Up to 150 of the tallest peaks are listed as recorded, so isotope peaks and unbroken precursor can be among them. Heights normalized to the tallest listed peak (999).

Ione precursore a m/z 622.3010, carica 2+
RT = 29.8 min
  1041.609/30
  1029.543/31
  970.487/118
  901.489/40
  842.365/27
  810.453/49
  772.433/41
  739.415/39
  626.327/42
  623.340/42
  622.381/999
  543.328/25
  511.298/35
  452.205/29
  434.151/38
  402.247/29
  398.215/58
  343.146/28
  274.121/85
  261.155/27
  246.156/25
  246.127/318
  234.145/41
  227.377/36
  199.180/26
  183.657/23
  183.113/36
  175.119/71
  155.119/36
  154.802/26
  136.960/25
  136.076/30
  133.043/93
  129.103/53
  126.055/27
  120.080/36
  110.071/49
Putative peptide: C[+57.0215]LC[+57.0215]AIDIHNK
Match confidence: near certain, 99%
Competing matches: none close
Modified residues: carbamidomethylation on C1 and carbamidomethylation on C3; Theoretical neutral mass: 1242.5849 Da; Precursor mass error: +2.0 ppm; Protein match: Ergosterol biosynthetic protein 28 homolog (ERG28, Q9UKR5); Residues: 65-74; Observed mass: 1242.587 Da; Residues the ladder does not order: C1-L2, N9-K10
Fragment matches:
- 110.071: imm. H
- 129.103: y1-18
- 133.043: a1
- 246.127: a2
- 261.155: y2
- 274.121: b2
- 398.215: y3
- 434.151: b3
- 511.298: y4
- 626.327: y5
- 739.415: y6
- 810.453: y7
- 970.487: y8

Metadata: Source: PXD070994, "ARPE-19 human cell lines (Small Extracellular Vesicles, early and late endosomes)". Sample origin: Homo sapiens. Conditions of this sample: strain: ARPE-19; material: late endosomes; genotype: wild type. Peptides were generated by digestion with trypsin. Mass spectrometer used: Q Exactive HF.